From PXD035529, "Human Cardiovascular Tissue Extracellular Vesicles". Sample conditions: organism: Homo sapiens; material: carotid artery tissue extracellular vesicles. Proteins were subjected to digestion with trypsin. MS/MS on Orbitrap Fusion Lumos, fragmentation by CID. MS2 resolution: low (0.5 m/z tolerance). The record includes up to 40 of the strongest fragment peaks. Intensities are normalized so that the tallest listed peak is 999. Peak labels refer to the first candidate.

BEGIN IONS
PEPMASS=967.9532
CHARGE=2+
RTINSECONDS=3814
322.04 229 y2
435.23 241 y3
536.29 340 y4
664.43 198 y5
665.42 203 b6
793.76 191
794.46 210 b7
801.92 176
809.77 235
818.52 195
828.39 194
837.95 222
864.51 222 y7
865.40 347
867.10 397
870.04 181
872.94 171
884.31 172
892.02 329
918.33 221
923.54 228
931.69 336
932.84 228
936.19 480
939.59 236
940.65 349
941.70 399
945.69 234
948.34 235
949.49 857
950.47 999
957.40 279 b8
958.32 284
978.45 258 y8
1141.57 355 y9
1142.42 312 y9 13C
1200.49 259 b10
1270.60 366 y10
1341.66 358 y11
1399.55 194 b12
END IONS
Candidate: FVEAM(ox)AEYNEAQTLFR
Confidence: 99%
Alternatives: -
PTMs: oxidation on M5 | Molecular formula: C86H127N21O28S | Monoisotopic mass: 1933.8880 Da | Error: +2.0 ppm | Matched intensity: 34% | Bond coverage: 10 of 15 | Source protein: Syntaxin-2 (STX2, P32856) | Protein positions: 126-141 | Measured neutral mass: 1933.892 Da | Order not shown by the fragments: F1-M5, F15-R16